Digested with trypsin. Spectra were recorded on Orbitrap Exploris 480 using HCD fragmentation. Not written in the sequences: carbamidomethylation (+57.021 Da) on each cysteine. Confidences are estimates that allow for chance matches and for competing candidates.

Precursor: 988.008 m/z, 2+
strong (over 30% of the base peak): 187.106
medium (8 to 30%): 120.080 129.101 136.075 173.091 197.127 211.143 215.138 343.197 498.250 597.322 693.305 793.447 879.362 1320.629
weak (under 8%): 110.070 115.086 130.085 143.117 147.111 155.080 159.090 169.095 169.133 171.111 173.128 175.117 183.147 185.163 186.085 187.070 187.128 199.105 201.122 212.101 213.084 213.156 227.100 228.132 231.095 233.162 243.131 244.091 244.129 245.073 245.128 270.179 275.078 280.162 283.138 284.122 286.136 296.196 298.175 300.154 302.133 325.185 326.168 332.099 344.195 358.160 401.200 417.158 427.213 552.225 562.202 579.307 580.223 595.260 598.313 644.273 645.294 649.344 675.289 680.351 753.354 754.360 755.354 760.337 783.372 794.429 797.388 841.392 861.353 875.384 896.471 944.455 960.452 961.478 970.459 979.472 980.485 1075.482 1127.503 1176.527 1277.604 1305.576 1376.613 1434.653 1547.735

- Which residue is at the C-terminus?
  Alanine (A).

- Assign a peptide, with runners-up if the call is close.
  TAEDYLGEPVTEAVITVPA
Conf.: 90%

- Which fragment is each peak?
  187.106 y2, 136.075 immonium Y, 597.322 internal PVTEAV, 879.362 b8, 498.250 internal PVTEA, 173.091 b2, 693.305 b6, 1376.613 b13, 427.213 internal EPVT, 1075.482 b10, 417.158 b4, 302.133 b3, 861.353 b8-H2O, 675.289 b6-H2O, 169.095 y2-H2O, 284.122 b3-H2O, 580.223 b5, 1305.576 b12, 552.225 a5, 401.200 internal VTEA, 298.175 internal PVT, 326.168 internal EPV, 280.162 internal PVT-H2O, 979.472 precursor-NH3 2+, 1176.527 b11, 300.154 internal LGE, 155.080 b2-H2O

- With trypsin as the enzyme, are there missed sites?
  None were missed.

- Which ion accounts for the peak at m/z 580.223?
  The signal at m/z 580.223 corresponds to b5, namely the first 5 residues (TAEDY), charge 1+.

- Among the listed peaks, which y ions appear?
  y2.

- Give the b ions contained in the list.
  b2, b3, b4, b5, b6, b8, b10, b11, b12 and b13.